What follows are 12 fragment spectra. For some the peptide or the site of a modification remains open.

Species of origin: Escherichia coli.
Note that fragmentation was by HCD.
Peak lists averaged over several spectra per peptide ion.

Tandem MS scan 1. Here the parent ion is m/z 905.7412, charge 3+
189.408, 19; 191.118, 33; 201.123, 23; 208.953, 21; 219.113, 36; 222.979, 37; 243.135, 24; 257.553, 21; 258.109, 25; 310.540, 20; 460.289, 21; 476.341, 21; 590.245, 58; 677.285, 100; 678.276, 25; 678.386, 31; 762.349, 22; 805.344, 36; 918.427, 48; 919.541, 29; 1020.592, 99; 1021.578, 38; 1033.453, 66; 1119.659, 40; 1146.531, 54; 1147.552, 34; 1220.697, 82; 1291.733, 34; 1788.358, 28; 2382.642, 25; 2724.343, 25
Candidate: AFYDPEN(deam)ELTGSMLIDLQSGNEDR
Estimated confidence: 0.90
Modifications: deamidation on N7
Labelled peaks:
191.118  a2
219.113  b2
677.285  y6
678.276  y6+i
805.344  y7
918.427  y8
1033.453  y9
1146.531  y10
1147.552  y10+i

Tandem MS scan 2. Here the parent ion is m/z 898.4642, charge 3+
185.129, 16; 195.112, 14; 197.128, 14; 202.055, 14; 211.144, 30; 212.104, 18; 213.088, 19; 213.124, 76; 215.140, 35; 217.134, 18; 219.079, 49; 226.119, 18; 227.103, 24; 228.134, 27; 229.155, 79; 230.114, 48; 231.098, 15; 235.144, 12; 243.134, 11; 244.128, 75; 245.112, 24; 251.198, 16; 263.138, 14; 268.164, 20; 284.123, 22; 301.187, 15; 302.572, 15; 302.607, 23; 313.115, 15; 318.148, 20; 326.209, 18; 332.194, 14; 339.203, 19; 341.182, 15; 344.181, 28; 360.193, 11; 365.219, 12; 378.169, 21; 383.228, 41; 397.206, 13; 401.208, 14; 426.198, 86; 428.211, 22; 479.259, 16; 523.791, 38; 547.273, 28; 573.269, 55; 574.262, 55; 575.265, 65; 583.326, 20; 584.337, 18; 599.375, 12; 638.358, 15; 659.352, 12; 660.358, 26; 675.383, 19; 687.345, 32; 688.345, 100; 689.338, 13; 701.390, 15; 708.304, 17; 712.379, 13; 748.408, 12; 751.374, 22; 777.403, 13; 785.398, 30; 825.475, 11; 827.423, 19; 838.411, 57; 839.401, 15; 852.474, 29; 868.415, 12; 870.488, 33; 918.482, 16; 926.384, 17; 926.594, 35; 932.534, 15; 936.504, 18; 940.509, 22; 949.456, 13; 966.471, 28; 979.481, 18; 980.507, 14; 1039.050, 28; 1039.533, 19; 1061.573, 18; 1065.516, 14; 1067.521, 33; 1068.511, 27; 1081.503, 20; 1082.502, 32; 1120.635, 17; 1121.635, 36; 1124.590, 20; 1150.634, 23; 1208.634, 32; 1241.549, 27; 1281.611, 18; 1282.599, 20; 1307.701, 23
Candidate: ALATVQQLDPIYVDVTQSSNDFLR
Estimated confidence: 0.90
Modifications: none
Labelled peaks:
185.129  b2
339.203  b4-H2O
575.265  y10-NH3(2+)
584.337  b6
712.379  b7
751.374  y6
825.475  b8
838.411  y7
839.401  y7+i
868.415  y15-H2O(2+)
940.509  b9
949.456  y8-NH3
966.471  y8
1067.521  y9
1068.511  y9+i
1150.634  b11
1281.611  y11
1282.599  y11+i

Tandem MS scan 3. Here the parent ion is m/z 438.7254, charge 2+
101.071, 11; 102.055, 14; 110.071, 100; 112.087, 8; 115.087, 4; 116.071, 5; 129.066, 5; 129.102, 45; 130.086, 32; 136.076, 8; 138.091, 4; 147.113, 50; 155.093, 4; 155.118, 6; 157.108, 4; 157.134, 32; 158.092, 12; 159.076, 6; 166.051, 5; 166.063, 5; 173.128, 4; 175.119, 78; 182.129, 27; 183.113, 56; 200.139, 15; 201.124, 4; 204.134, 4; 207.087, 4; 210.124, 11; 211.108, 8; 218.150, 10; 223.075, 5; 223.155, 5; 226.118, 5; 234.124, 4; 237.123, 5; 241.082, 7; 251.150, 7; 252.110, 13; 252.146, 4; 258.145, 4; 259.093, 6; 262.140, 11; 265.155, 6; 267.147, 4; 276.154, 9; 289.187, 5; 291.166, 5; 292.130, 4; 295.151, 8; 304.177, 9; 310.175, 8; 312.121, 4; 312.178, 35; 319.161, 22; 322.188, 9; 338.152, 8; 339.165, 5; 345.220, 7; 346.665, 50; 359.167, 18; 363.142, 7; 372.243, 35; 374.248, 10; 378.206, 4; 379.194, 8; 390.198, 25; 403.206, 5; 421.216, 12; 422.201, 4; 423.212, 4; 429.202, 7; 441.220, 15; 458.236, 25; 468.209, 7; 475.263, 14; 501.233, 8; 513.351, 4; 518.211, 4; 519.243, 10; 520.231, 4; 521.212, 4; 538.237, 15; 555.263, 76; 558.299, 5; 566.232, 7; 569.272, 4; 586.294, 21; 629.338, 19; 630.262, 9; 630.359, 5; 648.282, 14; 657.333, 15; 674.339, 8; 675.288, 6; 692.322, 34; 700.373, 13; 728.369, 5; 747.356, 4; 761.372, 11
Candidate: ALHNEHR
Estimated confidence: 0.99
Modifications: none
Labelled peaks:
102.055  immonium E
110.071  immonium H
112.087  immonium R-NH3
157.108  y1-H2O
157.134  a2
158.092  y1-NH3
175.119  y1
295.151  y2-NH3
304.177  b3-H2O
312.178  y2
322.188  b3
338.152  y5-NH3(2+)
346.665  y5(2+)
403.206  y6(2+)
423.212  y3-H2O
441.220  y3
518.211  internal HNEH
538.237  y4-NH3
555.263  y4
692.322  y5

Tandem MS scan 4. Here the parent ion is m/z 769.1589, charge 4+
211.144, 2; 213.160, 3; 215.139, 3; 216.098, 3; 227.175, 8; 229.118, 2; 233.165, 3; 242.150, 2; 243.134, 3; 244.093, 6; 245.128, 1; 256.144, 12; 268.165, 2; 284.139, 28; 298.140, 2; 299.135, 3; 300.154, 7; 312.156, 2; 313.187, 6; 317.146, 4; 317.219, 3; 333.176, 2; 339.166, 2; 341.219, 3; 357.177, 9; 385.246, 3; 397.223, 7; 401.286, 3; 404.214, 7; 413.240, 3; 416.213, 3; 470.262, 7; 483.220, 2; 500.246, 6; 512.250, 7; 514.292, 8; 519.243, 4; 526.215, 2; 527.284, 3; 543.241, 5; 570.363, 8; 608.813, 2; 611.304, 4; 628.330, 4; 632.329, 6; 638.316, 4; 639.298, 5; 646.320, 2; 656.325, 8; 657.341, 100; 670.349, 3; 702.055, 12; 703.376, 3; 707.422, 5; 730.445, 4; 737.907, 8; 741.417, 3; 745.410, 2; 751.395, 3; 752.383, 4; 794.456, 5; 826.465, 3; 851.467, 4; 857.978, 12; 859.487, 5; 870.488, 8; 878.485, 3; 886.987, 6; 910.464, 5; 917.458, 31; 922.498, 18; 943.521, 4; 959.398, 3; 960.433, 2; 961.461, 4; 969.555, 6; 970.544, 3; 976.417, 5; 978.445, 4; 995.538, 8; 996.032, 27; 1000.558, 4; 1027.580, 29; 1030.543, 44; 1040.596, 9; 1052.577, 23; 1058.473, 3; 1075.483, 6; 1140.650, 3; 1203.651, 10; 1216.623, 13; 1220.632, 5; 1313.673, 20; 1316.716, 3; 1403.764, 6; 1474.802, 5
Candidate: ANSNIC(cam)TSQVLLANIASLYAVYHGPVGLK
Estimated confidence: 0.99
Modifications: carbamidomethylation on C6
Labelled peaks:
245.128  a3
317.219  y3
483.220  b5-NH3
500.246  b5
570.363  y6
707.422  y7
737.907  y14(2+)
751.395  y28(4+)
794.456  y15(2+)
851.467  y16(2+)
870.488  y8
878.485  y17-NH3(2+)
886.987  y17(2+)
943.521  y18(2+)
959.398  b9-NH3
969.555  y9
970.544  y9+i
976.417  b9
1040.596  y10
1058.473  b10-NH3
1075.483  b10
1203.651  y11
1316.716  y12
1403.764  y13
1474.802  y14

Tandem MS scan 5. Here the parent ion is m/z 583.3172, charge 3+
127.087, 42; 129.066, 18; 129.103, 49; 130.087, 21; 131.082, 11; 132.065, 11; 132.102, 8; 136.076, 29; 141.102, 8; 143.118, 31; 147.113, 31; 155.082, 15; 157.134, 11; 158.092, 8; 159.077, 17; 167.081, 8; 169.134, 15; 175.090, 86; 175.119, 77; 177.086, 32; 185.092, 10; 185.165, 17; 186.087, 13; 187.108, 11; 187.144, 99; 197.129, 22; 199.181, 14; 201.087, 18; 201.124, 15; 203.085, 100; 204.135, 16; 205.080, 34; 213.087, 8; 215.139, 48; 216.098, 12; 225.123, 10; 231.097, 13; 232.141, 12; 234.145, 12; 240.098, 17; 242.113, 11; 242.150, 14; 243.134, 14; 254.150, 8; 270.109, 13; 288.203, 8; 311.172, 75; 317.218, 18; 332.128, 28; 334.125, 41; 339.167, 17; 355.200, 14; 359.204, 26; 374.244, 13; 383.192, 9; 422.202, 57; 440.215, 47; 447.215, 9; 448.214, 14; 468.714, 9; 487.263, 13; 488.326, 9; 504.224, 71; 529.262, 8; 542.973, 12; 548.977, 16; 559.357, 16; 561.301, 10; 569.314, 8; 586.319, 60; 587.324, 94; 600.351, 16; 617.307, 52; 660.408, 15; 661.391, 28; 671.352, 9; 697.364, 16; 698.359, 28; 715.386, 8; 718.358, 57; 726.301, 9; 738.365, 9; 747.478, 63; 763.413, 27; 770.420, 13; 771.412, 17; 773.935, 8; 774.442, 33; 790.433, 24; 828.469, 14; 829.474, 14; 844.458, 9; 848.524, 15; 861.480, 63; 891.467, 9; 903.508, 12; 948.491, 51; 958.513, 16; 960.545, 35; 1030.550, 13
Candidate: AADALKAM(ox)VSNTATVLR
Estimated confidence: 0.90
Modifications: oxidation on M8
Labelled peaks:
158.092  y1-NH3
175.119  y1
240.098  b3-H2O
288.203  y2
488.326  y4
559.357  y5
660.408  y6
774.442  y7
844.458  y8-NH3
861.480  y8
960.545  y9

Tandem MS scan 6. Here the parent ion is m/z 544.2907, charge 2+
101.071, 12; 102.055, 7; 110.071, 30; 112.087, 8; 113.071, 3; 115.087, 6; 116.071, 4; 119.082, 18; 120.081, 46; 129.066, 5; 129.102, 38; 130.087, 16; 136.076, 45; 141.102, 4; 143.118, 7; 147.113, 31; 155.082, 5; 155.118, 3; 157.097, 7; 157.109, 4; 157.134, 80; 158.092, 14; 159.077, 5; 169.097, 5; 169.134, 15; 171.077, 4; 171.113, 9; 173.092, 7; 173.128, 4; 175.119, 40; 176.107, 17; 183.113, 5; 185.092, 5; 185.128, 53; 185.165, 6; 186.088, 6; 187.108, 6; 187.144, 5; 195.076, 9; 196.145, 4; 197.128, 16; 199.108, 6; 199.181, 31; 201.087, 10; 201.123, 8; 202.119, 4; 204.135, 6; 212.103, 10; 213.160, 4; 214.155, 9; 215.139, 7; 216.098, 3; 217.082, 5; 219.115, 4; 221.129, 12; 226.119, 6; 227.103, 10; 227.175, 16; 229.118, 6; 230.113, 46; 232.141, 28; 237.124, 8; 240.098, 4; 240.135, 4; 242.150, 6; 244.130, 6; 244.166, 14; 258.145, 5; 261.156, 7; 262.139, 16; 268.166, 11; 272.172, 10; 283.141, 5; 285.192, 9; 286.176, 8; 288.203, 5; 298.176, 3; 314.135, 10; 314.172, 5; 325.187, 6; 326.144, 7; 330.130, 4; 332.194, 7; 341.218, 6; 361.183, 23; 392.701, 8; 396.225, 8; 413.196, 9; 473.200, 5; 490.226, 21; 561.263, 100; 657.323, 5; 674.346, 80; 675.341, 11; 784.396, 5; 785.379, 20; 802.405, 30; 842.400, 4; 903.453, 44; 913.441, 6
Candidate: ALTQIAEEGR
Estimated confidence: 0.99
Modifications: none
Labelled peaks:
101.071  immonium Q
102.055  immonium E
112.087  immonium R-NH3
157.109  y1-H2O
157.134  a2
158.092  y1-NH3
173.092  internal AE-CO
175.119  y1
185.128  b2
187.144  internal LT-CO
197.128  internal LT-H2O
201.087  internal AE
202.119  internal TQ-CO
212.103  internal TQ-H2O
214.155  internal QI-CO
215.139  internal LT
230.113  internal TQ
232.141  y2
242.150  internal QI
268.166  b3-H2O
286.176  b3
314.172  internal IAE
330.130  internal AEE
361.183  y3
392.701  y7-H2O(2+)
396.225  b4-H2O
473.200  y4-NH3
490.226  y4
561.263  y5
657.323  y6-NH3
674.346  y6
675.341  y6+i
784.396  y7-H2O
785.379  y7-NH3
802.405  y7
903.453  y8

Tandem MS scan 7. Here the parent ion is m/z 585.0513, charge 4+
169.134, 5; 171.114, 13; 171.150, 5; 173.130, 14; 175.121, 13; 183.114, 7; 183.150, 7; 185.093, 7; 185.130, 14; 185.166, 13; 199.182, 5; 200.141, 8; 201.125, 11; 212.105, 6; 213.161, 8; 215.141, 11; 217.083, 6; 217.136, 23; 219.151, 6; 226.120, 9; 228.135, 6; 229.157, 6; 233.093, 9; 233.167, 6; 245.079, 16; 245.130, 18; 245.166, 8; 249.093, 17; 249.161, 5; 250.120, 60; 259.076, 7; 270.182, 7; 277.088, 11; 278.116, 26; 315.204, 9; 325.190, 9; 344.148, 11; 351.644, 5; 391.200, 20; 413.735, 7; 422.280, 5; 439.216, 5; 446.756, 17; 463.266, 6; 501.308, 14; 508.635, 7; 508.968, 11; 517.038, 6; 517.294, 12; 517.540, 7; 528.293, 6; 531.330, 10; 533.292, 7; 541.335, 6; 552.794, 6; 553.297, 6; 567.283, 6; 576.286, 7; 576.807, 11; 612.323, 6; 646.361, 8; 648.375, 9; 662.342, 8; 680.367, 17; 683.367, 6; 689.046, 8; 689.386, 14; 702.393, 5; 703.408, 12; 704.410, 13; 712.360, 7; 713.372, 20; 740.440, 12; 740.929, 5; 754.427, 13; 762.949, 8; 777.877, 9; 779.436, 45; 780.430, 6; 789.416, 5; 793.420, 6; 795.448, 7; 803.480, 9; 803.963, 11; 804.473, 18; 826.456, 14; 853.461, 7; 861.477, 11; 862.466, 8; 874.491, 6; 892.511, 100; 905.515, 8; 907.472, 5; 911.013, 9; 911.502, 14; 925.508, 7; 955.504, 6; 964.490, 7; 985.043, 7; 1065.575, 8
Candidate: ALENGEQVKLSGFGNFDLRDK
Estimated confidence: 0.90
Modifications: none
Labelled peaks:
185.130  b2
531.330  y4
533.292  b10-NH3(2+)
576.286  y10-NH3(2+)
576.807  b11-NH3(2+)
646.361  y5
793.420  y6
853.461  y15-H2O(2+)
862.466  y15(2+)
907.472  y7
955.504  y17(2+)
964.490  y8
1065.575  b10-NH3

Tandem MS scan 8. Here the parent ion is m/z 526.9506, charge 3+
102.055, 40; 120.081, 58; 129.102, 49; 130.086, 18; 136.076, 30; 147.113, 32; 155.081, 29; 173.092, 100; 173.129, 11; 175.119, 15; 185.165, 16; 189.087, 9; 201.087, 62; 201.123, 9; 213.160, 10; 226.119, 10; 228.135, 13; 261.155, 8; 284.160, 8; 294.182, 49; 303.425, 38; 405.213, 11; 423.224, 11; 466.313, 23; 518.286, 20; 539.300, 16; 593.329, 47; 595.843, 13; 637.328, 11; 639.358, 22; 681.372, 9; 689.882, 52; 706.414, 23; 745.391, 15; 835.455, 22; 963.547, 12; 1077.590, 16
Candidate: AETSINKEIGLEFK
Estimated confidence: 0.99
Modifications: none
Labelled peaks:
102.055  immonium E
120.081  immonium F
129.102  y1-H2O
130.086  y1-NH3
147.113  y1
173.092  a2
173.129  internal SI-CO
189.087  internal TS
201.087  b2
201.123  internal SI
228.135  internal IN
294.182  y2
405.213  y3-H2O
423.224  y3
539.300  y9(2+)
593.329  y5
595.843  y10(2+)
639.358  y11(2+)
681.372  y12-NH3(2+)
689.882  y12(2+)
706.414  y6
745.391  y13-H2O(2+)
835.455  y7
963.547  y8
1077.590  y9

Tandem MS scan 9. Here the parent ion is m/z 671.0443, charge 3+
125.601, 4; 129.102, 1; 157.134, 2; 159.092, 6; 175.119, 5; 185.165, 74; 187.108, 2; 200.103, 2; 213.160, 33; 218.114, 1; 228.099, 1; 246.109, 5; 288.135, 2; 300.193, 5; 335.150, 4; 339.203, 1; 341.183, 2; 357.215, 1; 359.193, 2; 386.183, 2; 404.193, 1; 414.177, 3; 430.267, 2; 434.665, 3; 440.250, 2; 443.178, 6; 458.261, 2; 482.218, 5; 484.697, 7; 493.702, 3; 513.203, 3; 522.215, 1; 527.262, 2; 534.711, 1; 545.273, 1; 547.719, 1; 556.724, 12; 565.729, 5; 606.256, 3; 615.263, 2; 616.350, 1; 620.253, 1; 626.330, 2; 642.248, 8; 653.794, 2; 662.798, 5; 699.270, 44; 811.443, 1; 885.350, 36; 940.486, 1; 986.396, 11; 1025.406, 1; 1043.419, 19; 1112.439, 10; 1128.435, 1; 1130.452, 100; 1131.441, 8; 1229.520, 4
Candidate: AIDENKQKALAAALGQIEK
Estimated confidence: 0.60
Labelled peaks:
129.102  y1-H2O
157.134  a2
811.443  y8-H2O

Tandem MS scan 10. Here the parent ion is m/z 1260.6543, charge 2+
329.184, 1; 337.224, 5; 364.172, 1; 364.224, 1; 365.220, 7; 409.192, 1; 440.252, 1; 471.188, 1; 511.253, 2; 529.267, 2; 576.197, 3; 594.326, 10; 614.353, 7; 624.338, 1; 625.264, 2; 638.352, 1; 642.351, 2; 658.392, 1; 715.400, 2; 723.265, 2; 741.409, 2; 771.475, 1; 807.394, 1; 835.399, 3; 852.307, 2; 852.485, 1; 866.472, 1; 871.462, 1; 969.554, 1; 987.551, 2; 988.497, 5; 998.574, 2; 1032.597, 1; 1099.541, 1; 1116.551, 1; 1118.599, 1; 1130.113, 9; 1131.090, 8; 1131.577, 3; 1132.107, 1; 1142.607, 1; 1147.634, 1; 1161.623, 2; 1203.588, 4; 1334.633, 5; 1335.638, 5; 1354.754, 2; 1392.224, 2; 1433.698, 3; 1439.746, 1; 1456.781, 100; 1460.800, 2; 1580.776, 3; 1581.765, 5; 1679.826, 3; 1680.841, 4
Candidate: AKTLNAEIVFVMSQGTDTPEQLK
Estimated confidence: 0.90
Modifications: none
Labelled peaks:
614.353  y5
715.400  y6
988.497  y9
1099.541  y10-NH3
1116.551  y10
1203.588  y11
1334.633  y12
1335.638  y12+i
1433.698  y13
1580.776  y14
1581.765  y14+i
1679.826  y15
1680.841  y15+i

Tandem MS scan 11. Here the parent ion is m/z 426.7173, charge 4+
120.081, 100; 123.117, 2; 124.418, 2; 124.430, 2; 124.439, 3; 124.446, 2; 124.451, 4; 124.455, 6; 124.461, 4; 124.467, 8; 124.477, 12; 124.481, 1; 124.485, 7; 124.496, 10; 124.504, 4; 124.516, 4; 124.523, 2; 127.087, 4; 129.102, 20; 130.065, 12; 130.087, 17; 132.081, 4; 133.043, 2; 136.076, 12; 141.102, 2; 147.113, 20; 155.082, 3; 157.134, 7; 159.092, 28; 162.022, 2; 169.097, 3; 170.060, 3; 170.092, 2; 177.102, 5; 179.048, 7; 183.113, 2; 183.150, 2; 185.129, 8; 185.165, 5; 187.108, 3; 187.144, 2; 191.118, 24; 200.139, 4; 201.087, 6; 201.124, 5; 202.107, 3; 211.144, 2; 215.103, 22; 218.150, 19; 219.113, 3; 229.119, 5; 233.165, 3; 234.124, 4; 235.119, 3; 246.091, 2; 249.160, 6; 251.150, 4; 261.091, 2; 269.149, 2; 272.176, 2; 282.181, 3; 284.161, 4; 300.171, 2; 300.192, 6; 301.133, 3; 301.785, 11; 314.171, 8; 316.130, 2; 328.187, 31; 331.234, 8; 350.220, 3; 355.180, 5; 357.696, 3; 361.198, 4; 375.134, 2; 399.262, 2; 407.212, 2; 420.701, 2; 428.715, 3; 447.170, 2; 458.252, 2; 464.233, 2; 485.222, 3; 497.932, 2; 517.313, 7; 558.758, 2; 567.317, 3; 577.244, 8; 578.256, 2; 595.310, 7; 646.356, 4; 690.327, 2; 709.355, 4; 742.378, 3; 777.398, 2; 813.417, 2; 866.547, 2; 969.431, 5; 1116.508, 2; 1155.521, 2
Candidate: AFGFRPHNMEWLAK
Estimated confidence: 0.99
Modifications: none
Labelled peaks:
120.081  immonium F
129.102  y1-H2O
130.087  y1-NH3
147.113  y1
159.092  immonium W
191.118  a2
200.139  y2-H2O
201.124  y2-NH3
218.150  y2
219.113  b2
331.234  y3
361.198  internal GFR
375.134  internal NME
407.212  b7(2+)
447.170  internal MEW
458.252  internal GFRP
464.233  b8(2+)
517.313  y4
646.356  y5
777.398  y6
813.417  b7

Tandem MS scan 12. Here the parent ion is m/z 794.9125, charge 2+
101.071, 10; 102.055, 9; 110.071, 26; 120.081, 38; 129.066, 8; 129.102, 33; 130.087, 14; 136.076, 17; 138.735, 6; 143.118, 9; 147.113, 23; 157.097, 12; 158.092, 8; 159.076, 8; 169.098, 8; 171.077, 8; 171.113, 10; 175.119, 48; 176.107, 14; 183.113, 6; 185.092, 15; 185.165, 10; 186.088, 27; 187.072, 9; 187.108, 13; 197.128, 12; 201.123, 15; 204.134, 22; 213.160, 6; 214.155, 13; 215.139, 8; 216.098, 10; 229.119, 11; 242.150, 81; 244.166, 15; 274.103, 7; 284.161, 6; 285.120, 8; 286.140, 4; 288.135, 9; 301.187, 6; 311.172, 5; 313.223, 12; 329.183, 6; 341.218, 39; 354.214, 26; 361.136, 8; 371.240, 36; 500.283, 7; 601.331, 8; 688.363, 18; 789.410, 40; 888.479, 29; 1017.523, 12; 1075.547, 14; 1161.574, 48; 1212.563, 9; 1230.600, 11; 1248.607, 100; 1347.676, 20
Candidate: AGIVSSGEVTSTEPVR
Estimated confidence: 0.99
Modifications: none
Labelled peaks:
101.071  a2
102.055  immonium E
129.066  b2
143.118  internal GI-CO
158.092  y1-NH3
159.076  internal GE-CO
169.098  internal VS-H2O
171.113  internal GI
175.119  y1
183.113  internal VT-H2O
185.165  internal IV-CO
187.072  internal GE
187.108  internal VS
197.128  internal PV
201.123  internal VT
213.160  internal IV
214.155  a3
229.119  internal EV
242.150  b3
274.103  internal SGE
286.140  internal GEV
313.223  a4
341.218  b4
354.214  y3-NH3
361.136  internal SSGE
371.240  y3
500.283  y4
601.331  y5
688.363  y6
789.410  y7
888.479  y8
1017.523  y9
1161.574  y11
1230.600  y12-H2O
1248.607  y12
1347.676  y13